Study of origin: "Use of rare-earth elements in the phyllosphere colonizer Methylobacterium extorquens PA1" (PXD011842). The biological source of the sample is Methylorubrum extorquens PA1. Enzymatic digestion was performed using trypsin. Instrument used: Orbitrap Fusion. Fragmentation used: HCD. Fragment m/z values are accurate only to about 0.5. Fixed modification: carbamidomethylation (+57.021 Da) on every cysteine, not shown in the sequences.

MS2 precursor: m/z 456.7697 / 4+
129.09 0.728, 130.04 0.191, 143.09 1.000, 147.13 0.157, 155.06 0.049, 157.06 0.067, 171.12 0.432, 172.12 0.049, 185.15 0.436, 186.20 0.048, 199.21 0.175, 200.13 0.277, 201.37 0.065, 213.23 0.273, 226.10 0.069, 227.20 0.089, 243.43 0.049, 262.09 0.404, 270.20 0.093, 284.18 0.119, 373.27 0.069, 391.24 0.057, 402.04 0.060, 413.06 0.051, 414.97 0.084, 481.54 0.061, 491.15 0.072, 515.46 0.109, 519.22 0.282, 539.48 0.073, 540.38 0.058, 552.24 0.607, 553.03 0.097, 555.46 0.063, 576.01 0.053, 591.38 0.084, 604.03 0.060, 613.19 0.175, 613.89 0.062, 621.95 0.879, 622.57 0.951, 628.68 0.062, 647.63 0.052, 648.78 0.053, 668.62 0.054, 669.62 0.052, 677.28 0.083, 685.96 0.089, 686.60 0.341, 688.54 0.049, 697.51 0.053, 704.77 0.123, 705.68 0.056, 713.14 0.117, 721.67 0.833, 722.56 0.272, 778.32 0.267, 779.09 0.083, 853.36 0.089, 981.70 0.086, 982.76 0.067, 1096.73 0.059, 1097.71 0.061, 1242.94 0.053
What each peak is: 143.09 (a2), 621.95 (y11^2+), 721.67 (y13^2+), 129.09 (y1-H2O), 552.24 (y15^3+), 171.12 (b2), 262.09 (y2), 519.22 (y14^3+), 778.32 (y14^2+), 147.13 (y1), 270.20 (b3), 685.96 (y12^2+), 414.97 (y11^3+), 591.38 (y5), 373.27 (y3-H2O), 391.24 (y3)
Sequence: AVVLAKPGRIDLSLEDK [99%]
Calculated mass: 1823.0516 Da
Mass error: -1.1 ppm
Matched intensity: 51%
Cleavages seen: 9 of 16
Measured neutral mass: 1823.050 Da